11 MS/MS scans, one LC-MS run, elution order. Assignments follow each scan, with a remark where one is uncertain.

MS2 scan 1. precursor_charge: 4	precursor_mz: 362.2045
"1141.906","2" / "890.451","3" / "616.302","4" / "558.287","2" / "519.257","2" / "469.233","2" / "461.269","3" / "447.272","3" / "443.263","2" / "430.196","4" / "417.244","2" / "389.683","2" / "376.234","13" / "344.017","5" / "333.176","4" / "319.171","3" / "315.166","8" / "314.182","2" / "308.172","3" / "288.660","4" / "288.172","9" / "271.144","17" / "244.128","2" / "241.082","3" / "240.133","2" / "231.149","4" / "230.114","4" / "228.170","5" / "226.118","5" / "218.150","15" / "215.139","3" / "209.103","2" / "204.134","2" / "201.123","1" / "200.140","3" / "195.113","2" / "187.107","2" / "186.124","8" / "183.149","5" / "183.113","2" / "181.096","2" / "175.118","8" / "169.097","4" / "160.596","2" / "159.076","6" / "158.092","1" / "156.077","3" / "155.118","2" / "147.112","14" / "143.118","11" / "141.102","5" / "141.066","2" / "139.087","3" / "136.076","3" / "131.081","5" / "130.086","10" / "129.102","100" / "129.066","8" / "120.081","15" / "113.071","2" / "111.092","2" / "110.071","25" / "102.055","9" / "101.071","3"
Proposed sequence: TGAVKVDGSAVKDAK (99%)
Modifications: none
Elemental formula: C61H108N18O22
Error: +0.2 ppm
Matched intensity: 44%
From protein: Pseudouridine synthase (BG04_1833, A0A0B6AGP5)
Protein positions: 24-38
Interpreted peaks:
mz,ion
147.11,y1 +K
218.15,y2 +A
333.18,y3 +D
461.27,y4 +K
890.45,y9
159.08,b2 +TG
230.11,b3 +A
129.10,y1-H2O
130.09,y1-NH3
200.14,y2-H2O
201.12,y2-NH3
315.17,y3-H2O
443.26,y4-H2O
141.07,b2-H2O
131.08,a2

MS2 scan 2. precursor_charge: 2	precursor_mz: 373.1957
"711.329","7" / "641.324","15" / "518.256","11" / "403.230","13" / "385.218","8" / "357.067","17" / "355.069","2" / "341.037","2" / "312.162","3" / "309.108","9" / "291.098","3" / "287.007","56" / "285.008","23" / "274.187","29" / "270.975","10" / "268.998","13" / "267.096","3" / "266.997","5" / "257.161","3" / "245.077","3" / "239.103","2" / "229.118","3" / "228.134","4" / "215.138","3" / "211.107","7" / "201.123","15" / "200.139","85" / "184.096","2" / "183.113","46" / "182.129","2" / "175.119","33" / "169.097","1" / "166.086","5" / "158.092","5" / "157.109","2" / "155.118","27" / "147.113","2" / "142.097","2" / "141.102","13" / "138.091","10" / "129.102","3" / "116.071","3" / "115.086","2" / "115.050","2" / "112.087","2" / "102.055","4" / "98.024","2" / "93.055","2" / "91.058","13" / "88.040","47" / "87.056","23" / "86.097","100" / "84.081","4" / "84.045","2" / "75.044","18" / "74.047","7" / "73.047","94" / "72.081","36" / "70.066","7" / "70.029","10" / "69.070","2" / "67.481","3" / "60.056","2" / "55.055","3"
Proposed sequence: LGGDEVR (35%)
Interpreted peaks:
mz,ion
175.12,y1 +R
274.19,y2 +V
403.23,y3 +E
518.26,y4 +D
228.13,b3 +LGG
157.11,y1-H2O
158.09,y1-NH3
257.16,y2-NH3
385.22,y3-H2O
200.14,a3
72.08,V immonium
84.05,E-H2O immonium
86.10,L/I immonium
88.04,D immonium
102.06,E immonium
112.09,R-NH3 immonium

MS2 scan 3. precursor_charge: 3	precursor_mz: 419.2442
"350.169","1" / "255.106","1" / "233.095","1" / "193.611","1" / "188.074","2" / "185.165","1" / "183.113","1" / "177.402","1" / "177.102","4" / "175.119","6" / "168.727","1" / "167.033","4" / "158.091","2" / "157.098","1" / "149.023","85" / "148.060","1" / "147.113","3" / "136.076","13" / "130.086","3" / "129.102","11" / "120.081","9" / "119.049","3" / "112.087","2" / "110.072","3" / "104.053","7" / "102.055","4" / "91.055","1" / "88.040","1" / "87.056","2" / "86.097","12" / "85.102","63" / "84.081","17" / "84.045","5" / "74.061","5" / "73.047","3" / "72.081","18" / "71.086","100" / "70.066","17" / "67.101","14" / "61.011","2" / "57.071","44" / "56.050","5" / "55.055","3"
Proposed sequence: no peptide assigned

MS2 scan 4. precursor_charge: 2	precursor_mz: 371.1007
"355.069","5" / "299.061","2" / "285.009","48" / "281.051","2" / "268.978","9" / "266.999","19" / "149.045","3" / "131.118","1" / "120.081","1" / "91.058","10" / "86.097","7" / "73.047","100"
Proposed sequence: unidentified

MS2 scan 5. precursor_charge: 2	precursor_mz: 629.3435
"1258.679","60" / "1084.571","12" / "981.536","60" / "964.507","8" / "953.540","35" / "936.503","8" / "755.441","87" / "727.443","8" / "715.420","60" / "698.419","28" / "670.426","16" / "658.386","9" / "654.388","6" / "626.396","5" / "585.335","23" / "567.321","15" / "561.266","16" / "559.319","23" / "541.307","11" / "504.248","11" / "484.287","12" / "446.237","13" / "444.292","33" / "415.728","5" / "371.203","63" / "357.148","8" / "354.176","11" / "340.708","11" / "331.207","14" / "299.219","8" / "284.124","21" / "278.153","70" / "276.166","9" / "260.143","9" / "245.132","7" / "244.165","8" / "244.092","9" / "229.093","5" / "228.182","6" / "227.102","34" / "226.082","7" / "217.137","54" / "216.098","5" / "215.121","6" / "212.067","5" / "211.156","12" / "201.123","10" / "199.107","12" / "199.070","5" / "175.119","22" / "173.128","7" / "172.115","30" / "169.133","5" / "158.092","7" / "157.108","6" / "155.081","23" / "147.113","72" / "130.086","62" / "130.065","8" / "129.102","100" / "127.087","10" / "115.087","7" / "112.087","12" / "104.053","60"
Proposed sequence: unknown

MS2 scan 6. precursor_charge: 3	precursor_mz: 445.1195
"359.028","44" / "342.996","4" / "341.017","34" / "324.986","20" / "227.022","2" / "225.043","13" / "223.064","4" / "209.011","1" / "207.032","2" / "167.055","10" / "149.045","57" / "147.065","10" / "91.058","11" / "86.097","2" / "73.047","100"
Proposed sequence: no confident match

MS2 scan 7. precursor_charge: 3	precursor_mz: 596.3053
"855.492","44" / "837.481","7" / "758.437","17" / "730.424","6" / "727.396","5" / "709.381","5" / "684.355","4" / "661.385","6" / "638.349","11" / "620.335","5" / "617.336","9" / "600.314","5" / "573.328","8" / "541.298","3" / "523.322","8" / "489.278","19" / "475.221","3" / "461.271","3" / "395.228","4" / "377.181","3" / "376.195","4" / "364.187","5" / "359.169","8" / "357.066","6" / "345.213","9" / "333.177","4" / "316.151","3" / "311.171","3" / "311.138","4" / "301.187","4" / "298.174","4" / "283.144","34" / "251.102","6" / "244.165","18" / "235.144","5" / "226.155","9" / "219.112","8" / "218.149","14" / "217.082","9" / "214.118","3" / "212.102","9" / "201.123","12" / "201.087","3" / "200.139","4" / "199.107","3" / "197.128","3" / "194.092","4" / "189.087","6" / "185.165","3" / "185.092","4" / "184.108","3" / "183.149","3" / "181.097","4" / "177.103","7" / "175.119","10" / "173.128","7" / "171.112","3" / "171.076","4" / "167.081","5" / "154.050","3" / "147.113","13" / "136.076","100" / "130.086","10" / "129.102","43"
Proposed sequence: VKNVYGFDYQDITPK (85%)
Modifications: none
Elemental formula: C83H123N19O25
Error: +0.2 ppm
Matched intensity: 36%
Interpreted peaks:
mz,ion
147.11,y1 +K
244.17,y2 +P
345.21,y3 +T
573.33,y5 +DI
129.10,y1-H2O
130.09,y1-NH3
226.16,y2-H2O
684.36,y6-NH3
377.18,int NVY
136.08,Y immonium

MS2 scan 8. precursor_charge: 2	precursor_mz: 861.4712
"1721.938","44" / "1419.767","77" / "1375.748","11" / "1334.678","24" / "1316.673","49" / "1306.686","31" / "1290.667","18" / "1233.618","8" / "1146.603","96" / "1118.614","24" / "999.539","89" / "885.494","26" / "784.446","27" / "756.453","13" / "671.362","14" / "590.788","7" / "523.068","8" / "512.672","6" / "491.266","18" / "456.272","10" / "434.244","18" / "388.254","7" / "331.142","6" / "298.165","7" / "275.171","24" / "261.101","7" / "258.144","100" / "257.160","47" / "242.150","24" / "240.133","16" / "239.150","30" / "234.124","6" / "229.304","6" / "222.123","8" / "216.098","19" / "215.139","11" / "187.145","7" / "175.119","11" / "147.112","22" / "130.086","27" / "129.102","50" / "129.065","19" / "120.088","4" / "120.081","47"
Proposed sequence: no confident match

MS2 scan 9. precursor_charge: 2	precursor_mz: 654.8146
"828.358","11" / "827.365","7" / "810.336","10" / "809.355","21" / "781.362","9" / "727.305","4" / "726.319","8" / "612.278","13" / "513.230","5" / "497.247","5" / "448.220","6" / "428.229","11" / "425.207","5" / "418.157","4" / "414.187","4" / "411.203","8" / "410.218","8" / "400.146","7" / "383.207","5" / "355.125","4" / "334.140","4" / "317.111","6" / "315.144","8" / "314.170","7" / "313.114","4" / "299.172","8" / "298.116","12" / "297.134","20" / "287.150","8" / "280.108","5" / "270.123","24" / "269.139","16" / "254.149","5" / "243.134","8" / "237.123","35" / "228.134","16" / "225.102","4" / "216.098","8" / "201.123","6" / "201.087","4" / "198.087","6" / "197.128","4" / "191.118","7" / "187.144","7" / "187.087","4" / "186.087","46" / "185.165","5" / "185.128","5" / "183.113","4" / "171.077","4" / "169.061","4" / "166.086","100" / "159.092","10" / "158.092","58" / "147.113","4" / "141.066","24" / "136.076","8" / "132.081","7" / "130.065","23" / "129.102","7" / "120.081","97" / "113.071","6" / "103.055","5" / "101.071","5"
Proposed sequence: QWLSDNTLNAF (75%)
Interpreted peaks:
mz,ion
166.09,y1 +F
237.12,y2 +A
315.14,b2 +QW
428.23,b3 +L
334.14,y3-NH3
297.13,b2-H2O
298.12,b2-NH3
410.22,b3-H2O
411.20,b3-NH3
497.25,b4-H2O
612.28,b5-H2O
726.32,b6-H2O
727.31,b6-NH3
827.37,b7-H2O
828.36,b7-NH3
101.07,a1
287.15,a2
158.09,int NA-CO
183.11,int LS-H2O
186.09,int NA
198.09,int NT-H2O
201.12,int LS
216.10,int NT
228.13,int LN
299.17,int LNA
317.11,int SDN
418.16,int SDNT
120.08,F immonium
159.09,W immonium

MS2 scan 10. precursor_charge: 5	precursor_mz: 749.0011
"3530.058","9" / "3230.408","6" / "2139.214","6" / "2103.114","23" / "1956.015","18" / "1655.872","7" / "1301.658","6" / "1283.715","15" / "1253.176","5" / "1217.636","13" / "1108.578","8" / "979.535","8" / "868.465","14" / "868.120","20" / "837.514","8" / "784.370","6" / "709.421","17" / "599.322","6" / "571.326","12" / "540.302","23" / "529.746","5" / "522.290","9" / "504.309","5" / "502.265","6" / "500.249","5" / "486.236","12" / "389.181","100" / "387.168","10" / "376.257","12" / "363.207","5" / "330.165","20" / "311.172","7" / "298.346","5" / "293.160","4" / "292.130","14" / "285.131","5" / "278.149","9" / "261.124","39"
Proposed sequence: IVPYQPITLDPASMIFHYGQSVFEGLKAYVTKK (60%)
Interpreted peaks:
mz,ion
376.26,y3 +TKK
709.42,y6 +AYV
837.51,y7 +K
504.31,y9 2+ +GL
1283.72,y11 +FE

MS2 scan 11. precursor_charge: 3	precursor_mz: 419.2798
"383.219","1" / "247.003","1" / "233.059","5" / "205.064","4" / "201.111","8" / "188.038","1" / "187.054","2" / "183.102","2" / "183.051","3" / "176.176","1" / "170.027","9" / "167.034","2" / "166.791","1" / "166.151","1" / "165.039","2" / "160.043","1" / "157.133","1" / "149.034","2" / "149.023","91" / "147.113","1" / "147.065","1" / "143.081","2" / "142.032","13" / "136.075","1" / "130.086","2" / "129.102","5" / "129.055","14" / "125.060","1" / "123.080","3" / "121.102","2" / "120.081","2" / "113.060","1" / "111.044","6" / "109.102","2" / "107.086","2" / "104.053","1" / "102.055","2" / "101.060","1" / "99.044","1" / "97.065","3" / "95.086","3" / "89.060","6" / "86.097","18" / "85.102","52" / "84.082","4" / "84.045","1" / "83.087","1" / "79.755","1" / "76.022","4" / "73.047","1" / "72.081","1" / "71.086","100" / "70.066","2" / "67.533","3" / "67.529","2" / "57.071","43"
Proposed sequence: no confident match

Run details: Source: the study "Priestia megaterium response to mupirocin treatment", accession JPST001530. Sample source (organism): Priestia megaterium NBRC 15308 = ATCC 14581. Protease: trypsin. MS used: Q Exactive.